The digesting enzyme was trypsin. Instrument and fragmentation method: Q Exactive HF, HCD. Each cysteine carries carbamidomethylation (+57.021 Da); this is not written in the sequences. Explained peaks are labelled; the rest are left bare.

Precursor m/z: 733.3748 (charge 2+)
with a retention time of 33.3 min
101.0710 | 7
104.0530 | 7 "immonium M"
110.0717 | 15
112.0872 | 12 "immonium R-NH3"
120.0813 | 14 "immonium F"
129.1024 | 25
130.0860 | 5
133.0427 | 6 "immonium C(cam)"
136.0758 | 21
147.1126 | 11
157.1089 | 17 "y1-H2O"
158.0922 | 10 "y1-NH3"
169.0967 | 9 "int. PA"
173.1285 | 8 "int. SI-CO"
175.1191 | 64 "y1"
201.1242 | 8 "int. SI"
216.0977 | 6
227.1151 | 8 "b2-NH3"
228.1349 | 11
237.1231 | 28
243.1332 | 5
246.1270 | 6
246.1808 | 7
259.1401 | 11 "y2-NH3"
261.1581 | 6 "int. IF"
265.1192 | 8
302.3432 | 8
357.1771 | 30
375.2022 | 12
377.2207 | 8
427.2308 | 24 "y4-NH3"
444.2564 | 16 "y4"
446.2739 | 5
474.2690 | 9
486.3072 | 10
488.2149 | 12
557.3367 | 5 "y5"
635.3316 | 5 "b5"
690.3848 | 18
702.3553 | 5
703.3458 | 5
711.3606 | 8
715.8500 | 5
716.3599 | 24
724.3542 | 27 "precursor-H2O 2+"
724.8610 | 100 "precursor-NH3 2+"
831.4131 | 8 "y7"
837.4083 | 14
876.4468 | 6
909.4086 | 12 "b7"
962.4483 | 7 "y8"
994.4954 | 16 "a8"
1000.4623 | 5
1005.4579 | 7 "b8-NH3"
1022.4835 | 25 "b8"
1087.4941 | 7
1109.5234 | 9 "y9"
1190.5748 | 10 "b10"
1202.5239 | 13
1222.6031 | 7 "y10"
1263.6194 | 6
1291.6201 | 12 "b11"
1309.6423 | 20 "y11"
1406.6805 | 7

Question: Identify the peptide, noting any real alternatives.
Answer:
1) RSIFMNCLPATR | confident